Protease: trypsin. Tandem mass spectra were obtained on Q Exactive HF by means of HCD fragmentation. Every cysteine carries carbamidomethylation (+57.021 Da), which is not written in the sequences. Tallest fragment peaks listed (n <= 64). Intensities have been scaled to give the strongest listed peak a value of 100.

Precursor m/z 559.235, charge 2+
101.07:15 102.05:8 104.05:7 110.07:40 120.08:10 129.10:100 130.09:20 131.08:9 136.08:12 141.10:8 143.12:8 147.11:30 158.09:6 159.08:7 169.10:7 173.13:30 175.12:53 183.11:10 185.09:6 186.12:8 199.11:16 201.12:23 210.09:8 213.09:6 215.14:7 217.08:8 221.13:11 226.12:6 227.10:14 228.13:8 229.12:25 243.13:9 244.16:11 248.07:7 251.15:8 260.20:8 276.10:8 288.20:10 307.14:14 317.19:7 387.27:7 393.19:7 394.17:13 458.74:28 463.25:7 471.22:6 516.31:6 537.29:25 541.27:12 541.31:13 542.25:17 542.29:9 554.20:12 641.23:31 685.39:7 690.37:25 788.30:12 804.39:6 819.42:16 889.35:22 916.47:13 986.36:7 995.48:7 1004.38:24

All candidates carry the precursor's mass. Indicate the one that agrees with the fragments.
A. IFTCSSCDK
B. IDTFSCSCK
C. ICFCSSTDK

B, sequence IDTFSCSCK. Matches among the b and y ions: 2 for A, 9 for B and 2 for C.

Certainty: high, 99%
Peak annotations:
120.08,imm(F)
129.10,y1-18
130.09,y1-17
147.11,y1
201.12,a2
229.12,b2
307.14,y2
394.17,y3
554.20,y4
641.23,y5
788.30,y6
889.35,y7
986.36,y8-18
1004.38,y8